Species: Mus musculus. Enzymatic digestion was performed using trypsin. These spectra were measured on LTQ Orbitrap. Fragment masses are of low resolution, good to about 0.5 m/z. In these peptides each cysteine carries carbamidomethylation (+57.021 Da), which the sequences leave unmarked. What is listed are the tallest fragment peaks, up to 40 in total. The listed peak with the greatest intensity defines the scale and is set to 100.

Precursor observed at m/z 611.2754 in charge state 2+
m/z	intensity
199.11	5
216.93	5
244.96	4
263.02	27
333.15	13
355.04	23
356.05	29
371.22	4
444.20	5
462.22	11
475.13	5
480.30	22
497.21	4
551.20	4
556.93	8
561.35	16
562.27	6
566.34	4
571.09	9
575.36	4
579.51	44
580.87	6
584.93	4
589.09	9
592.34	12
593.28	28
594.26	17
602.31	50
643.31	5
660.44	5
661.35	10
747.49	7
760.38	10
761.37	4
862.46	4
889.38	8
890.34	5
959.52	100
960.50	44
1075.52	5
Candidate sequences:
#1 M(ox)DPDSVVEWK (0.99)
Mods: oxidation on M1
Monoisotopic mass: 1220.5383 Da
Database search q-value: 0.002
Species: Mus musculus
Residues the ladder does not order: M1-D2
Fragment ions:
ion	m/z
b2-H2O	244.96
b2	263.02
y2	333.15
y3-H2O	444.20
y3	462.22
b4	475.13
y8++	480.30
y4	561.35
b5	562.27
parent-H2O++	602.31
y5	660.44
b6	661.35
y6	747.49
b7	760.38
b7 M+1	761.37
y7	862.46
b8	889.38
b8 M+1	890.34
y8	959.52
y8 M+1	960.50
b9	1075.52